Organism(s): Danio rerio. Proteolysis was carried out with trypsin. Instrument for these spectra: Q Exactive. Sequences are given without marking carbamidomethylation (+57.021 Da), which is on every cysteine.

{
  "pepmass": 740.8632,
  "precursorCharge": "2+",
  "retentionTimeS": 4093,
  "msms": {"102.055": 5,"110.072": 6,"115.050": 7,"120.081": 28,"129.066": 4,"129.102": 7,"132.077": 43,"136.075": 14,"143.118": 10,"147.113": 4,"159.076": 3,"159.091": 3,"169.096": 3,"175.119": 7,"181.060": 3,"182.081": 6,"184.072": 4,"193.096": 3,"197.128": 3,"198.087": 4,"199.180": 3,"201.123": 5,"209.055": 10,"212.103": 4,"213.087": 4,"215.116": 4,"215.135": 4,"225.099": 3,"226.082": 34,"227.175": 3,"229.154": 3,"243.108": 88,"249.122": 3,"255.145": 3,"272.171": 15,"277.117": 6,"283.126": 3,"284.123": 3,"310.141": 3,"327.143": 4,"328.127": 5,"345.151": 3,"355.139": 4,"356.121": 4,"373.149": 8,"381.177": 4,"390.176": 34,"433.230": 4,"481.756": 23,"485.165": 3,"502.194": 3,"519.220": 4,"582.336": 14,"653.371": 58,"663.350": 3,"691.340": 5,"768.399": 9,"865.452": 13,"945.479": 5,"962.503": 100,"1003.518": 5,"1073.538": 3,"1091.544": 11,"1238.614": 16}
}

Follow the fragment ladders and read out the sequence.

For precursor m/z 740.8632 and charge 2+: neutral mass 1479.712 Da.

For the y series, read from the C-terminus and start from water plus a proton (19.018):
y1 175.119: +156.101 = R
y2 272.171: +97.052 = P
y ion 582.336: +310.165 = an unresolved gap
y ion 653.371: +71.035 = A
y ion 768.399: +115.028 = D
y ion 865.452: +97.053 = P
y ion 962.503: +97.051 = P
y ion 1091.544: +129.041 = E
y ion 1238.614: +147.070 = F
Last y -> MH+ (whole peptide): 242.11 = a gap (could be N + Q, in either order)

Series: b; read from: N-terminus; start: a proton (1.007):
b2 243.108: +242.101 = a gap (could be N + Q, in either order)
b3 390.176: +147.068 = F
b4 519.220: +129.044 = E

That gives <gap 242.101>FEPPDA<gap 310.165>PR; these steps do not settle the rest.

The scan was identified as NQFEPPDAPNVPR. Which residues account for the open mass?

NQ accounts for the 242.101 gap (calc. 242.102).
PNV accounts for the 310.165 gap (calc. 310.164).
Total: 1479.711 Da calculated, 1479.712 Da from the precursor.

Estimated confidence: secure, 99%
Peak identities: 102.055: imm E, 120.081: imm F, 169.096: int. AP, 175.119: y1, 197.128: int. VP, 212.103: int. PN, 213.087: int. PD, 215.116: a2, 225.099: b2-H2O, 226.082: b2-NH3, 243.108: b2, 249.122: int. FE-CO, 255.145: y2-NH3, 272.171: y2, 277.117: int. FE, 284.123: int. PDA, 310.141: int. PPD, 373.149: b3-NH3, 381.177: int. PPDA, 390.176: b3, 433.230: y8^2+, 481.756: y9^2+, 502.194: b4-NH3, 519.220: b4, 582.336: y5, 653.371: y6, 768.399: y7, 865.452: y8, 945.479: y9-NH3, 962.503: y9, 1073.538: y10-H2O, 1091.544: y10, 1238.614: y11